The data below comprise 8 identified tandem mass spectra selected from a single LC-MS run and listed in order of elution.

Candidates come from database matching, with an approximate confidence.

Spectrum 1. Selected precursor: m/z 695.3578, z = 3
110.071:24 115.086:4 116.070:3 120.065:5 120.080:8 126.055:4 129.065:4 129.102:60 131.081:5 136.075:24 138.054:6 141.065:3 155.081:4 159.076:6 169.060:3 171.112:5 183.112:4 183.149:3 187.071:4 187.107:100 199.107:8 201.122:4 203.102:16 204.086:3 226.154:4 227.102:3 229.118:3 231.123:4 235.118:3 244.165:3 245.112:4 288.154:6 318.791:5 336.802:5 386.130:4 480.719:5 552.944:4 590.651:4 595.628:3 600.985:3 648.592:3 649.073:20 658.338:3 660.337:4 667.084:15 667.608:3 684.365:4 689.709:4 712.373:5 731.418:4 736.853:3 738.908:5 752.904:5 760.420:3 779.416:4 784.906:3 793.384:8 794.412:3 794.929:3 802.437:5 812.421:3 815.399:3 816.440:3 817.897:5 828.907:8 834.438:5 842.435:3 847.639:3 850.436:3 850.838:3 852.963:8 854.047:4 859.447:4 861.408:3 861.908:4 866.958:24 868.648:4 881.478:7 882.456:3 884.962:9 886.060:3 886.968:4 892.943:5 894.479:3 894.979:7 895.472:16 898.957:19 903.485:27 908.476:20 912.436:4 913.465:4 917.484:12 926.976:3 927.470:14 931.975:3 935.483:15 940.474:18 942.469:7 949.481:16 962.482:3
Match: VENRFIGM[Oxidation]KSRGIYETPA
Confidence: 90%
Also possible: -
Molecular formula: C91H146N26O28S
Mass error: -0.2 ppm
Bonds covered: 6 of 17
Ions assigned:
  120.080 F immonium
  136.075 Y immonium
  187.107 y2
  201.122 a2
  229.118 b2
  288.154 y3
  752.904 b13(2+)
  816.440 b7
  834.438 b14(2+)
  898.957 b15(2+)
  940.474 b16-H2O(2+)
  949.481 b16(2+)

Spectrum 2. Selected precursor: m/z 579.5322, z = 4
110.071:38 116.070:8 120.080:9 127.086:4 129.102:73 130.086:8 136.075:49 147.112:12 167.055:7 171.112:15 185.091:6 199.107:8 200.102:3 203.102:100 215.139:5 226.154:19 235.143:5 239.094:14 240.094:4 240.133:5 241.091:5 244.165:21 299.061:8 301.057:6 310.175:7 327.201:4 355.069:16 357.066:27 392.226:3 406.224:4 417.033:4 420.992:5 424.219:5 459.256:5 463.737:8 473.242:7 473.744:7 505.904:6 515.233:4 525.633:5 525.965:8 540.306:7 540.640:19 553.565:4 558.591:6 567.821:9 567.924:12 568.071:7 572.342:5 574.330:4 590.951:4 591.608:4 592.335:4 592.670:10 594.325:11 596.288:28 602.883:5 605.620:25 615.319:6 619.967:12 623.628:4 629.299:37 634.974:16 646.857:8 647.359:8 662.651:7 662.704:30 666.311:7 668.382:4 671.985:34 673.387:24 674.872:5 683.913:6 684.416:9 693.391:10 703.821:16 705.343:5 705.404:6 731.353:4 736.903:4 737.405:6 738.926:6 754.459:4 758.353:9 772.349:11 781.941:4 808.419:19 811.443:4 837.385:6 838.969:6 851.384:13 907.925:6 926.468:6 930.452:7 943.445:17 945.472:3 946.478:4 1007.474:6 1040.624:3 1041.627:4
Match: DNTRKPVDEYKDCHLAQVPS
Confidence: 90%
Also possible: -
Molecular formula: C98H155N29O34S
Mass error: -0.6 ppm
Bonds covered: 9 of 19
Ions assigned:
  110.071 H immonium
  136.075 Y immonium
  185.091 y2-H2O
  203.102 y2
  406.224 b7(2+)
  463.737 b8(2+)
  567.924 b14(3+)
  605.620 b15(3+)
  615.319 b5
  629.299 b16(3+)
  671.985 b17(3+)
  731.353 b12(2+)
  811.443 b7
  837.385 y8-NH3
  851.384 b14(2+)
  907.925 b15(2+)
  926.468 b8
  943.445 b16(2+)
  1007.474 b17(2+)
Probably co-isolated: TPKPKRPAILTYHDVGLNYK, 4+, precursor 578.58. Ions: y1 147.112, b2 199.107, y2 310.175, b3 327.201, y3 424.219, y5 594.325, y6 693.391, y7 808.419, y8 945.472

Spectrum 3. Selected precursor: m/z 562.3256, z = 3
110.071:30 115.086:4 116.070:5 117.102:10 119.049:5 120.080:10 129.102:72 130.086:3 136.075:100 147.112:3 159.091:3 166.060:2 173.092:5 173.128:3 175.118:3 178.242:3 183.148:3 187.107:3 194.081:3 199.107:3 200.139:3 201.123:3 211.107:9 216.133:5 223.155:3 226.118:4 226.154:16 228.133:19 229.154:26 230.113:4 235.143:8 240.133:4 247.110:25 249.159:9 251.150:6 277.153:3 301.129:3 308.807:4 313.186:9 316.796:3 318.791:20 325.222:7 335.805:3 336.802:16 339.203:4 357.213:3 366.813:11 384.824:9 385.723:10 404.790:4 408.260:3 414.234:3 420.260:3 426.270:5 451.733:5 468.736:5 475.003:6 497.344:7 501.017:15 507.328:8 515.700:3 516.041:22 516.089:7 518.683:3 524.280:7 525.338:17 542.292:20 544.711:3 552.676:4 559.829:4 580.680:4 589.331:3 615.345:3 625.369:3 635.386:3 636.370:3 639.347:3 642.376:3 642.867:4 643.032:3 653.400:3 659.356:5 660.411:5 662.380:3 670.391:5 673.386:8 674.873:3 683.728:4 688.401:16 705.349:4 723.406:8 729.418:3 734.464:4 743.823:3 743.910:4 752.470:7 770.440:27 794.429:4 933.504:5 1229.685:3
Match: VQPKVTVYPSKTQPL
Confidence: 99%
Also possible: -
Molecular formula: C78H129N19O22
Mass error: -0.6 ppm
Bonds covered: 7 of 14
Ions assigned:
  136.075 Y immonium
  200.139 a2
  211.107 b2-NH3
  228.133 b2
  229.154 y2
  313.186 int PSK
  325.222 int PKV
  339.203 y3-H2O
  357.213 y3
  385.723 y7(2+)
  414.234 int PSKT
  426.270 int PKVT
  525.338 int PKVTV
  542.292 int PSKTQ
  635.386 b6-H2O
  636.370 b6-NH3
  639.347 int PSKTQP
  653.400 b6
  673.386 y6
  688.401 int PKVTVY
  729.418 y13(2+)
  752.470 b7
  770.440 y7
  933.504 y8

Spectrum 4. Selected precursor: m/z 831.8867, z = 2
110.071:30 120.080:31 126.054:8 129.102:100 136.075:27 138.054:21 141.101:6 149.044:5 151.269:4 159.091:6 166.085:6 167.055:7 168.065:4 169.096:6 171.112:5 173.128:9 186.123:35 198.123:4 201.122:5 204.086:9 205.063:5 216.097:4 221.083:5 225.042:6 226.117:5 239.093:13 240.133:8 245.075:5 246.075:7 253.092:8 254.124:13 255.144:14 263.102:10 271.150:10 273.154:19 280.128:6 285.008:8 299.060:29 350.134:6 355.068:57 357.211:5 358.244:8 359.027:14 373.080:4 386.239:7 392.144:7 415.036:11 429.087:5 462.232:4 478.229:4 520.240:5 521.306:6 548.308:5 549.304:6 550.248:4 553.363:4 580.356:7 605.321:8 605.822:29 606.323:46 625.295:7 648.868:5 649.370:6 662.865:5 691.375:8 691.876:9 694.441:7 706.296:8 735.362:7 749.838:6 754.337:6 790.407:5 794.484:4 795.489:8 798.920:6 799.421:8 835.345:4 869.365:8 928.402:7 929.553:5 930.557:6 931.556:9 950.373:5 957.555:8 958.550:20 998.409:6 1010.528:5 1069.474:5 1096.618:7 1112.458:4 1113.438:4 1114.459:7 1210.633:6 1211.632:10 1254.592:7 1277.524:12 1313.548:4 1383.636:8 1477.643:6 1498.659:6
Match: GKSIYGEKFEDENF
Confidence: 99%
Also possible: -
Molecular formula: C75H107N17O26
Mass error: +0.9 ppm
Bonds covered: 10 of 13
Ions assigned:
  120.080 F immonium
  136.075 Y immonium
  166.085 y1
  169.096 b2-NH3
  186.123 b2
  255.144 b3-H2O
  263.102 y2-NH3
  273.154 b3
  280.128 y2
  350.134 int YGE
  358.244 a4
  386.239 b4
  392.144 y3-NH3
  462.232 int GEKF
  478.229 int YGEK
  520.240 int KFED
  521.306 a5
  549.304 b5
  606.323 b6
  735.362 b7
  928.402 y7
  1010.528 b9
  1114.459 y9
  1254.592 b11
  1277.524 y10
  1383.636 b12
  1477.643 y12

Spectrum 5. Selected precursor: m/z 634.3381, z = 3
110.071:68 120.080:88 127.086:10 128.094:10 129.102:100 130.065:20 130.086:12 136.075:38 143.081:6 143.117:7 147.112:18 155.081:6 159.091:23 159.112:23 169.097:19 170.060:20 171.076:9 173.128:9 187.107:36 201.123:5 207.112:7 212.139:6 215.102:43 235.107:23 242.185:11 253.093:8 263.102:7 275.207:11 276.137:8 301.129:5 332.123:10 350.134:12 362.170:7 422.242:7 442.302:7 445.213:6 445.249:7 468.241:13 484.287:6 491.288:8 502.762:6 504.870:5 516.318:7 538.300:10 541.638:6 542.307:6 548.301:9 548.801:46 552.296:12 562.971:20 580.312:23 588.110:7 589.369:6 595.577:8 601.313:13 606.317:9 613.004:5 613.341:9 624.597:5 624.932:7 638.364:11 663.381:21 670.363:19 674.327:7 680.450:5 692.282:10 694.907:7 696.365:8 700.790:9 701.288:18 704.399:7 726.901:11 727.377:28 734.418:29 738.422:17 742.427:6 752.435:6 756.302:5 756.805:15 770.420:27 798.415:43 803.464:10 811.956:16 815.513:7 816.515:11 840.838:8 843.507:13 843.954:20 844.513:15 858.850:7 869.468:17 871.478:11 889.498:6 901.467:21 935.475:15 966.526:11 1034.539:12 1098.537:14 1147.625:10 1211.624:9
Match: VDFSLKLYHAFSAM[Oxidation]KK
Confidence: 99%
Also possible: -
Molecular formula: C89H137N21O23S
Mass error: +0.4 ppm
Bonds covered: 14 of 15
Ions assigned:
  110.071 H immonium
  120.080 F immonium
  129.102 y1-H2O
  130.086 y1-NH3
  136.075 Y immonium
  147.112 y1
  173.128 int SL-CO
  187.107 a2
  201.123 int SL
  207.112 int FS-CO
  215.102 b2
  235.107 int FS
  242.185 int LK
  263.102 int DF
  275.207 y2
  276.137 int M[Oxidation]K
  301.129 int YH
  332.123 int DFS-H2O
  350.134 int DFS
  362.170 b3
  422.242 y3
  442.302 int SLKL
  468.241 y8(2+)
  542.307 int KLYH
  552.296 b9(2+)
  562.971 y14(3+)
  580.312 y5
  601.313 y15(3+)
  606.317 y10(2+)
  613.004 parent-CH4SO(3+)
  613.341 parent-CH4SO(3+) isotope
  638.364 y11-CH4SO(2+)
  663.381 y6-CH4SO
  670.363 y11(2+)
  694.907 y12-CH4SO(2+)
  726.901 y12(2+)
  727.377 y6
  734.418 y7-CH4SO
  738.422 y13-CH4SO(2+)
  770.420 y13(2+)
  798.415 y7
  803.464 b7
  811.956 y14-CH4SO(2+)
  843.954 y14(2+)
  869.468 y15-CH4SO(2+)
  871.478 y8-CH4SO
  901.467 y15(2+)
  935.475 y8
  966.526 b8
  1034.539 y9-CH4SO
  1098.537 y9
  1147.625 y10-CH4SO
  1211.624 y10

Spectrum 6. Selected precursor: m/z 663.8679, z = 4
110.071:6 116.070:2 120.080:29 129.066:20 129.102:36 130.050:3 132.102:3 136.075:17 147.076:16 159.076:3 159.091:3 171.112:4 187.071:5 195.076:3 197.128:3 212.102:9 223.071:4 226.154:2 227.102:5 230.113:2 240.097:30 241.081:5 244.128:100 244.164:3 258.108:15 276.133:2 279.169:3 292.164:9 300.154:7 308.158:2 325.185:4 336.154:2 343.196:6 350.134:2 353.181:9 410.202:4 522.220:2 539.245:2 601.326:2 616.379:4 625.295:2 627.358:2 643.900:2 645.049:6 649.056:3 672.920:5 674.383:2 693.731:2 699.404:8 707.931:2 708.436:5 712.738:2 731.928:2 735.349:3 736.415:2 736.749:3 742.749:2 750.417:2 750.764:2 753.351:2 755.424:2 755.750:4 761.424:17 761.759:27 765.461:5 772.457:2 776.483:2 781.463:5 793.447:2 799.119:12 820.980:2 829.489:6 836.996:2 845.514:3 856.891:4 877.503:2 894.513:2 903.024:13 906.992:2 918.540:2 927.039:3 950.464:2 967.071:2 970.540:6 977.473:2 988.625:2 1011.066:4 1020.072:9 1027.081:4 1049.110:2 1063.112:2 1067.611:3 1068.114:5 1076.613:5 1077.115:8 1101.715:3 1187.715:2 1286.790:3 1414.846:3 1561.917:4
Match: EQLGEYKFQNALLVRYTKKVPQ
Confidence: 99%
Also possible: -
Molecular formula: C122H194N32O34
Mass error: -0.4 ppm
Bonds covered: 13 of 21
Ions assigned:
  120.080 F immonium
  129.066 y1-H2O
  130.050 y1-NH3
  136.075 Y immonium
  147.076 y1
  159.076 int GE-CO
  171.112 int LG
  187.071 int GE
  197.128 int VP
  227.102 y2-NH3
  230.113 a2
  240.097 b2-H2O
  241.081 b2-NH3
  244.128 y2
  258.108 b2
  276.133 int FQ
  292.164 int YK
  300.154 int LGE
  325.185 y3-H2O
  343.196 y3
  350.134 int GEY
  353.181 b3-H2O
  410.202 b4-H2O
  539.245 b5-H2O
  616.379 y10(2+)
  645.049 y16(3+)
  672.920 y11(2+)
  699.404 y17(3+)
  708.436 y12(2+)
  761.424 y19(3+)
  761.759 y19(3+) isotope
  765.461 y13(2+)
  799.119 y20(3+)
  820.980 y14-NH3(2+)
  829.489 y14(2+)
  894.513 y15-NH3(2+)
  903.024 y15(2+)
  967.071 y16(2+)
  977.473 b8-H2O

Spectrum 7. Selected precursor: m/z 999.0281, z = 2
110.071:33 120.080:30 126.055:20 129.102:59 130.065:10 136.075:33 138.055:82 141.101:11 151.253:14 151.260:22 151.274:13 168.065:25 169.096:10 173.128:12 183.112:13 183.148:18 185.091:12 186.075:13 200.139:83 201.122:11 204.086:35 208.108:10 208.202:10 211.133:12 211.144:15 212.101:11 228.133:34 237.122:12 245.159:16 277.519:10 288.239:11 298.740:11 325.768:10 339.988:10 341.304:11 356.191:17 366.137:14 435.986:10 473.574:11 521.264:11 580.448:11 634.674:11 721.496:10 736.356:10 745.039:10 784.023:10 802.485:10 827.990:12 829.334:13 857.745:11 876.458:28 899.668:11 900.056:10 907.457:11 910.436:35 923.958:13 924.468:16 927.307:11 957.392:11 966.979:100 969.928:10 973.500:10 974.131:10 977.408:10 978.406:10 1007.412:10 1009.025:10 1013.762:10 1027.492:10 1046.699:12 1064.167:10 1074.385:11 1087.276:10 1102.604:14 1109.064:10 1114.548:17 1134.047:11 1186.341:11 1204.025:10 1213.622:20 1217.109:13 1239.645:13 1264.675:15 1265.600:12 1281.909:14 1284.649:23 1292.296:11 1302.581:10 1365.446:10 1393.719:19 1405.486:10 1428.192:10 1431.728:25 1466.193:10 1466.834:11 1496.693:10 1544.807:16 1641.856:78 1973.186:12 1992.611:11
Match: NIQPIFAVTSRMVKTYE
Confidence: 90%
Also possible: -
Molecular formula: C90H145N23O26S
Mass error: -1.8 ppm
Bonds covered: 7 of 16
Ions assigned:
  120.080 F immonium
  136.075 Y immonium
  200.139 a2
  228.133 b2
  356.191 b3
  876.458 y15-H2O(2+)
  1114.548 y9
  1213.622 y10
  1284.649 y11
  1431.728 y12
  1544.807 y13
  1641.856 y14

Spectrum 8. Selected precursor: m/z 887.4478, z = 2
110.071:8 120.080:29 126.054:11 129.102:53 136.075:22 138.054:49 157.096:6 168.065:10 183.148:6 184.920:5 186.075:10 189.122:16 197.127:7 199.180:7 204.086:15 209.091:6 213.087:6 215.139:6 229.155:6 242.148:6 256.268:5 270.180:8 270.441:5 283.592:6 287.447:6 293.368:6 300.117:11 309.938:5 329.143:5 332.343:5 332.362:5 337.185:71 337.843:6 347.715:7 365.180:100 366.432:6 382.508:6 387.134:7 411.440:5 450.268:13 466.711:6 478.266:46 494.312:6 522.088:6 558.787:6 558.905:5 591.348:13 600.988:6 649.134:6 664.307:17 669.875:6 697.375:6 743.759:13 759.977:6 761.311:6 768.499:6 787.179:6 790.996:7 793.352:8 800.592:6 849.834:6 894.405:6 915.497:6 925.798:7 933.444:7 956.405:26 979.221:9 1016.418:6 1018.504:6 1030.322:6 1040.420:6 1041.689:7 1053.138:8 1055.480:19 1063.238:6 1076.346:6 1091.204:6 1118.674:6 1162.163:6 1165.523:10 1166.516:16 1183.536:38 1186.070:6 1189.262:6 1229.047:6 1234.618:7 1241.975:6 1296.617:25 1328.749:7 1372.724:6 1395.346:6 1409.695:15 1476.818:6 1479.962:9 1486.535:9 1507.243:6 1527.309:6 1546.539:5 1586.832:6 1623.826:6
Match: [Gln->pyro-Glu]-QPGVLIQVYEGERAMT
Confidence: 99%
Also possible: -
Molecular formula: C78H124N20O25S
Mass error: +2.4 ppm
Bonds covered: 8 of 15
Ions assigned:
  136.075 Y immonium
  209.091 b2
  270.180 int GVL
  337.185 a4
  365.180 b4
  450.268 a5
  478.266 b5
  591.348 b6
  664.307 y6
  793.352 y7
  956.405 y8
  1055.480 y9
  1165.523 y10-H2O
  1166.516 y10-NH3
  1183.536 y10
  1296.617 y11
  1409.695 y12

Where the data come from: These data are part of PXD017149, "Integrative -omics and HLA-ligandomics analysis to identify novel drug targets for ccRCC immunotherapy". Source species: Homo sapiens. Conditions of this sample: material: tumor tissue; clinical group: clear cell renal cell carcinoma; extract: HLA class II peptides (Tü39 and L243 immunoprecipitation). Digestion: none; peptides measured without protease treatment. MS2 spectra: HCD, acquired on LTQ Orbitrap.